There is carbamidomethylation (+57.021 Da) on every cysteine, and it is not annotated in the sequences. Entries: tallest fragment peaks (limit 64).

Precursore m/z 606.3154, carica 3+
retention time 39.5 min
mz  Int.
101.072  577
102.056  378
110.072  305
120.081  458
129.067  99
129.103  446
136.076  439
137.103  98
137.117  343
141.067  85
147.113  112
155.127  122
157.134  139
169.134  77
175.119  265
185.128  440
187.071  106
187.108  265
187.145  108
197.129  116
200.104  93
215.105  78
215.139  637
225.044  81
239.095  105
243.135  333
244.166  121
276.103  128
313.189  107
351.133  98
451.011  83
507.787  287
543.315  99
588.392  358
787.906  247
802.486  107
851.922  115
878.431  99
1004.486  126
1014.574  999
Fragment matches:
* 155.127 = y1
* 588.392 = y5
* 802.486 = y7
* 1014.574 = y9
* 507.787 = y9^2+
* 787.906 = y14^2+
* 243.135 = b2
* 137.117 = y1-H2O
* 215.139 = a2
* 101.072 = imm Q
* 102.056 = imm E
Proposed sequence: IEGEM(+15.99)QVPDVDIR(+10.01)GPK(+8.01)
Chance of being right: 75%
Measured neutral mass: 1815.924 Da

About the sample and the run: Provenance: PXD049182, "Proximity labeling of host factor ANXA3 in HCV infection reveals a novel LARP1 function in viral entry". Sample conditions: organism: Homo sapiens; hepatitis C virus; strain: Huh7.5; material: cell lysate streptavidin pull-down; extract: biotinylated proteins, streptavidin enrichment, in-gel trypsin digest. Enzymatic digestion was performed using trypsin. Spectra from Q Exactive, fragmentation method HCD.